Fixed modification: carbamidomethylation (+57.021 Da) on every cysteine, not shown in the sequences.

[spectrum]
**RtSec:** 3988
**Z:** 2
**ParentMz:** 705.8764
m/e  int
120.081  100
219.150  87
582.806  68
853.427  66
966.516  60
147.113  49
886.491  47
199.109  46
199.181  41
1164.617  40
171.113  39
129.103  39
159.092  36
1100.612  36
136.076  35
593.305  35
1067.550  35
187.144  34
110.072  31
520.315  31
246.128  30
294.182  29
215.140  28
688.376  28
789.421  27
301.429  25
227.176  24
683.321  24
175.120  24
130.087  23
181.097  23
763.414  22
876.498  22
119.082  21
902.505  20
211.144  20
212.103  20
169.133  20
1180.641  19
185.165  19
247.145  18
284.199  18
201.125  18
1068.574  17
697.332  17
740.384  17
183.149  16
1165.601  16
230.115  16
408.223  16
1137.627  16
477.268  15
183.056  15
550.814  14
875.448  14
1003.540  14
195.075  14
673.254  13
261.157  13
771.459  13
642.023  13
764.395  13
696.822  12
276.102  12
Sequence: VFPTLGIM(+15.99)QFNK - 99%
Modified residues: oxidation on M8 | Elemental formula: C66H103N15O17S | Calculated mass: 1409.7377 Da | Error: +0.4 ppm | Intensity explained: 40% | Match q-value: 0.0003 | Observed mass: 1409.738 Da | Stretches of unproven order: V1-F2, G6-I7, M8-Q9
Peaks accounted for:
147.11 y1+
261.16 y2+
408.22 y3+
683.32 y5+
853.43 y7+
966.52 y8+
1067.55 y9+
1164.62 y10+
582.81 y10++
247.15 b2+
1003.54 b9+
129.10 y1-H2O+
130.09 y1-NH3+
1100.61 y10-CH4SO+
550.81 y10-CH4SO++
219.15 a2+
284.20 internal-LGI
120.08 imm F

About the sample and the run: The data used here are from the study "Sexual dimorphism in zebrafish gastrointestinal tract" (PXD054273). The sample was taken from Danio rerio. Proteins were digested with trypsin. These are HCD spectra acquired on Q Exactive HF.